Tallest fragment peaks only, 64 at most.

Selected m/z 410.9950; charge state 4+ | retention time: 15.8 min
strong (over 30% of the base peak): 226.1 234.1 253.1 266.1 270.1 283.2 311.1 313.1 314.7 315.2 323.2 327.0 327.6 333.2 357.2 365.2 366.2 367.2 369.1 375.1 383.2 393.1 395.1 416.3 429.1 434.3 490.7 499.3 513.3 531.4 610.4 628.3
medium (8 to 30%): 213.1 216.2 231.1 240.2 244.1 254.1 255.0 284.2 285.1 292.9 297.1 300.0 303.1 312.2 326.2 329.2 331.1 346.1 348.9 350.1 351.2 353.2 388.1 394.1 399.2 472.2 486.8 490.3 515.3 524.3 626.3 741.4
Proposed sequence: KKLETDGKLPPTVSK
Posterior probability: 99%
Elemental formula: C73H129N19O23
Monoisotopic mass: 1639.9509 Da
Mass error: +0.0 ppm
Cleavages seen: 7 of 14
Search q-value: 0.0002
Neutral mass: 1639.951 Da
Fragment matches:
- 234.1: y2
- 333.2: y3
- 434.3: y4
- 531.4: y5
- 628.3: y6
- 741.4: y7
- 499.3: b4
- 240.2: b2-NH3
- 353.2: b3-NH3

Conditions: The sample under study is from Homo sapiens. Proximity labeling with split TurboID in HEK293A cells co-transfected with NTD-RRP1B and CTD-PP1g, labeled with biotin for 4 h, to identify proteins near the RRP1B–PP1γ complex. Biotinylated proteins were affinity-purified and either digested on-bead or separated by SDS-PAGE. Experimental condition: strain: HEK293A; material: cells; genotype: co-transfected NTD-RRP1B and CTD-PP1g split TurboID; treatment: biotin labeling; time: 4 h biotin labeling; extract: streptavidin affinity purification, on-bead digestion. Digestion enzyme: trypsin. Acquisition details: instrument LTQ Orbitrap, fragmentation HCD. The fragment scans are low resolution (about ±0.5 m/z).